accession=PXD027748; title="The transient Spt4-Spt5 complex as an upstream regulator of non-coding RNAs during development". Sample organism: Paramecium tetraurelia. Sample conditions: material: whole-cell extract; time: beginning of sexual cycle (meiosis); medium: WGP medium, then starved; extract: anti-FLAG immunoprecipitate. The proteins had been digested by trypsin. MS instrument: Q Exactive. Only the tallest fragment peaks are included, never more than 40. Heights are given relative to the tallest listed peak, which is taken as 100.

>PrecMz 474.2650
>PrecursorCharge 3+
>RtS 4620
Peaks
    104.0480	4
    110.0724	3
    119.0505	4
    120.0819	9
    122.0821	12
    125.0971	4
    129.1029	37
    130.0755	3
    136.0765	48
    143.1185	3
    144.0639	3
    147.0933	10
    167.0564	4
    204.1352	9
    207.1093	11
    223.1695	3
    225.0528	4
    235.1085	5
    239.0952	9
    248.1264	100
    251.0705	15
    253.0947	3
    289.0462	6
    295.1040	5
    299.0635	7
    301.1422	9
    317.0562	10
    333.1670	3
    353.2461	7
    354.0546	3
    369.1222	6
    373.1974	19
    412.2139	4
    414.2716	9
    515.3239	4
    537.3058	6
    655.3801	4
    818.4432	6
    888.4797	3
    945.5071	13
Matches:
1) YALKGPFETPIGK	99%
Formula: C68H105N15O18 | Calculated mass: 1419.7762 Da | Explained intensity: 34% | Bond coverage: 7 of 12 | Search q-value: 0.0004 | Neutral mass: 1419.773 Da
Fragment assignments: F immonium (120.0819) | y1-H2O (129.1029) | Y immonium (136.0765) | y2 (204.1352) | b2 (235.1085) | y4 (414.2716) | y5 (515.3239) | y10^2 (537.3058) | y8 (888.4797) | y9 (945.5071)